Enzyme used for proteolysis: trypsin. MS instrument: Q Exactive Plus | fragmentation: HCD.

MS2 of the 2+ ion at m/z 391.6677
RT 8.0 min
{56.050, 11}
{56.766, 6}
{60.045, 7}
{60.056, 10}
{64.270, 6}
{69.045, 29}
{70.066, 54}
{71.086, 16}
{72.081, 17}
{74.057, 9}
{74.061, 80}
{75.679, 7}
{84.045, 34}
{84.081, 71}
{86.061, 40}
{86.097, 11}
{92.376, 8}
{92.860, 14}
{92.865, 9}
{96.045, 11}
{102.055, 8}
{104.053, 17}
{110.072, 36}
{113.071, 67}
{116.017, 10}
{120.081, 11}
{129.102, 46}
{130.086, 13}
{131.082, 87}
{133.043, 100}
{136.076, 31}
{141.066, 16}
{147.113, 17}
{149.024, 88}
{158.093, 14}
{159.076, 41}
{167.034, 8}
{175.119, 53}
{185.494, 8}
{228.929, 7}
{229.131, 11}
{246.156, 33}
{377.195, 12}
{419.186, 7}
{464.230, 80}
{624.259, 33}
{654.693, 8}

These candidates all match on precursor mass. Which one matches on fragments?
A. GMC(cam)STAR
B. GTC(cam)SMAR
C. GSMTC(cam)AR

GTC(cam)SMAR, choice B. Matched b and y ions stand at 2 for A, 6 for B and 2 for C.

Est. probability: 0.99
Fragment ions: imm S = 60.045; imm T = 74.061; imm M = 104.053; a2 = 131.082; imm C(cam) = 133.043; b2-H2O = 141.066; y1-NH3 = 158.093; b2 = 159.076; y1 = 175.119; y2-NH3 = 229.131; y2 = 246.156; y3 = 377.195; y4 = 464.230; y5 = 624.259